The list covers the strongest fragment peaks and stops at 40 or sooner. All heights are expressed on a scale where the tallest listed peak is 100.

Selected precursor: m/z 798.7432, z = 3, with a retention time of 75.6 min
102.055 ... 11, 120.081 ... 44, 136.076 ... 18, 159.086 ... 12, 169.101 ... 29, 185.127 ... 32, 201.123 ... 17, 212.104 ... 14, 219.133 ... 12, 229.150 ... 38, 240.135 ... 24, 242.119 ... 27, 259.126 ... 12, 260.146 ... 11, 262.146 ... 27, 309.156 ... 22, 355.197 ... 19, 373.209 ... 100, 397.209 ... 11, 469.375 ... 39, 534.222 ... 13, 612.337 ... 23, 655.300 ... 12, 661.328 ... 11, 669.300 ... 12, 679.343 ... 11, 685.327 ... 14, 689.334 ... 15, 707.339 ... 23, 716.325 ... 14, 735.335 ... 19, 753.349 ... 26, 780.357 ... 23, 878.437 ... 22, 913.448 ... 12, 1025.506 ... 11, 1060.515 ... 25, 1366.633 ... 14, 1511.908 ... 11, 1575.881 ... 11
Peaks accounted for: y2+ +SL (219.133) | y4+ +PG (373.209) | y7+ +PAA (612.337) | b2+ +AI (185.127) | b10+ (1025.506) | y2-H2O+ (201.123) | y4-H2O+ (355.197) | b14-H2O+ (1366.633) | internal PAA (240.135) | immonium F (120.081) | immonium Y (136.076)
Top candidate: AIISGSADFYSNTGALTLPAAPGSL, probability 0.60 / another sequence or form, probability 0.40

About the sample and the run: Digest: trypsin.